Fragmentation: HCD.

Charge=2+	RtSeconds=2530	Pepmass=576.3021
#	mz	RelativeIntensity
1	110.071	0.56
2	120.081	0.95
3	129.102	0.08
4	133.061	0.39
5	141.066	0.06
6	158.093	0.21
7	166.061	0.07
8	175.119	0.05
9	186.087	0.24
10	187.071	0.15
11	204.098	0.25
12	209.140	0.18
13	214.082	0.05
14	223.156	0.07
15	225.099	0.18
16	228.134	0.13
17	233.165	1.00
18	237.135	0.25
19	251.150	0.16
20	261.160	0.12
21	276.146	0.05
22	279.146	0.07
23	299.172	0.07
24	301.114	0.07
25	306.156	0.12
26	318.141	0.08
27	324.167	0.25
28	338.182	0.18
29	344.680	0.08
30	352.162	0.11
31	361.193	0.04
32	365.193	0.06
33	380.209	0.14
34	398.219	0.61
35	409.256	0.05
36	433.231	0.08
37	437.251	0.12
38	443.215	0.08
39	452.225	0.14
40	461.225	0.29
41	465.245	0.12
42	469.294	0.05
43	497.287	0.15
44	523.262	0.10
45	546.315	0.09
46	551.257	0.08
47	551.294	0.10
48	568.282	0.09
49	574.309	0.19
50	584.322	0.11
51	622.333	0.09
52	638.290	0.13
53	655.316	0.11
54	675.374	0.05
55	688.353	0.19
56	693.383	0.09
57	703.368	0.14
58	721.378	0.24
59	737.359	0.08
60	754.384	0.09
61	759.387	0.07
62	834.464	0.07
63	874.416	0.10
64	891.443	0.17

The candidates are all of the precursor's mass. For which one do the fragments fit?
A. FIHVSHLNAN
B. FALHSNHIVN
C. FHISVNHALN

Candidate A, FIHVSHLNAN. Ion matches (b and y): 14 for A, 1 for B and 5 for C.

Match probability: 0.99
Peaks accounted for: 133.061 = y1; 204.098 = y2; 318.141 = y3; 568.282 = y5; 655.316 = y6; 754.384 = y7; 891.443 = y8; 261.160 = b2; 398.219 = b3; 497.287 = b4; 584.322 = b5; 721.378 = b6; 361.193 = b6++; 834.464 = b7; 186.087 = y2-H2O; 187.071 = y2-NH3; 301.114 = y3-NH3; 551.257 = y5-NH3; 638.290 = y6-NH3; 737.359 = y7-NH3; 874.416 = y8-NH3; 380.209 = b3-H2O; 703.368 = b6-H2O; 233.165 = a2; 469.294 = a4; 693.383 = a6; 209.140 = internal HV-CO; 223.156 = internal IH-CO; 225.099 = internal SH; 228.134 = internal LN; 237.135 = internal HV; 251.150 = internal IH; 299.172 = internal LNA; 306.156 = internal HVS-H2O; 324.167 = internal HVS; 338.182 = internal SHL; 365.193 = internal HLN; 437.251 = internal IHVS; 452.225 = internal SHLN; 461.225 = internal HVSH; 110.071 = imm H; 120.081 = imm F